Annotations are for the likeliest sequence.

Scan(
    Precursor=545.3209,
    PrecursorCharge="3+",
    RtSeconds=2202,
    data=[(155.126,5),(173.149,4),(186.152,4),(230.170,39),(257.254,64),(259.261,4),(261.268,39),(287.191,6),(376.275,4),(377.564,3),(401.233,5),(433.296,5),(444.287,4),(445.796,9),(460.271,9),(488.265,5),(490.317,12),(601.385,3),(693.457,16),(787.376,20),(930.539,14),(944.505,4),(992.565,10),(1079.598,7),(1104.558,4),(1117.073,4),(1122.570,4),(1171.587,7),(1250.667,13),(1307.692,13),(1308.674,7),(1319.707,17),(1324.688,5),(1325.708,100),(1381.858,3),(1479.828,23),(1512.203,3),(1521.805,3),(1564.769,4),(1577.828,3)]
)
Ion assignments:
376.275: y1 +K(tmt)
433.296: y2 +G
490.317: y3 +G
287.191: b1 +(tmt)-G
401.233: b2 +N
488.265: b3 +S
787.376: b6 +PSD
460.271: a3
230.170: whole tag
ID: (tmt)-GNSPSDK(tmt)GGK(tmt) (0.90)
Precursor error: +0.3 ppm | Share of listed intensity explained: 21% | Cleavages seen: 7 of 9 | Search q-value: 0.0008 | Organism: Mytilus galloprovincialis | Precursor neutral mass: 1632.941 Da | Order not shown by the fragments: P4-D6

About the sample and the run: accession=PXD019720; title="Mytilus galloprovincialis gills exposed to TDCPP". Species of origin: Mytilus galloprovincialis. Proteins were cut into peptides with trypsin. Instrument = LTQ Orbitrap Elite.